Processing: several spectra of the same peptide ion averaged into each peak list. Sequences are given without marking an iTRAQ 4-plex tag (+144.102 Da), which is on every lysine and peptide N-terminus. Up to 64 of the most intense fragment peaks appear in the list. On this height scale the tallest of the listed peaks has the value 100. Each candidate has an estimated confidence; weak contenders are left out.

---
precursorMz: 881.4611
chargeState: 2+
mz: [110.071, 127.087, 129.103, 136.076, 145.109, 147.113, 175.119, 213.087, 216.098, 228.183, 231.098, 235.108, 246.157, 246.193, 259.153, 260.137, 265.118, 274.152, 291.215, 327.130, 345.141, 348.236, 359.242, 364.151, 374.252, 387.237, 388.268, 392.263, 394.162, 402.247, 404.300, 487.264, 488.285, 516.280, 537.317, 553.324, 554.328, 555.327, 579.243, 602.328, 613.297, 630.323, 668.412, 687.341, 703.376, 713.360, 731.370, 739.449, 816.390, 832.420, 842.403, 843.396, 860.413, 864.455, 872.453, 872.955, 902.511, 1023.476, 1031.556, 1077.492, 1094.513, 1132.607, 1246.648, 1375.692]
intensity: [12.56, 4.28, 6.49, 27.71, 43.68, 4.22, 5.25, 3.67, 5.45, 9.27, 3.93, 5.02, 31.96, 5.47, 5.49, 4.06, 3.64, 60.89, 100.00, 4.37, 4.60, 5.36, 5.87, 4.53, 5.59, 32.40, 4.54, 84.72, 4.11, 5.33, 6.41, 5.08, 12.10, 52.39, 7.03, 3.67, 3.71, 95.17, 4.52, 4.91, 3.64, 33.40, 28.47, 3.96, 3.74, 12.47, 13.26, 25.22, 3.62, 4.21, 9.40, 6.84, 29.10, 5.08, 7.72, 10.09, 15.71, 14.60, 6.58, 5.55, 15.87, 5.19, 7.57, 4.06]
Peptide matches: {"ELENTEYAIYTK": "99%"}
Modified residues: only the fixed ones | Molecular formula: C74[13C]6H124N16[15N]2O26 | Bonds covered: 11 of 11
Explained peaks: imm(Y) (136.08); intact tag (145.11); internal-TE-H2O (213.09); internal-NT (216.10); internal-TE (231.10); internal-YA (235.11); a1 (246.16); internal-YT (265.12); b1 (274.15); y1 (291.22); internal-ENT-H2O (327.13); internal-ENT (345.14); a2 (359.24); internal-EYA (364.15); y2-H2O (374.25); b2 (387.24); y2 (392.26); internal-TEY (394.16); a3 (488.29); b3 (516.28); y3-H2O (537.32); y3 (555.33); a4 (602.33); b4-NH3 (613.30); b4 (630.32); y4 (668.41); a5 (703.38); b5-H2O (713.36); b5 (731.37); y5 (739.45); a6 (832.42); b6-H2O (842.40); b6-H2O isotope (843.40); b6 (860.41); precursor-H2O++ (872.45); precursor-NH3++ (872.96); y6 (902.51); b7 (1023.48); y7 (1031.56); b8-NH3 (1077.49); b8 (1094.51); y8 (1132.61); y9 (1246.65); y10 (1375.69)

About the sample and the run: Organism of origin: Plasmodium falciparum. Ions fragmented via HCD.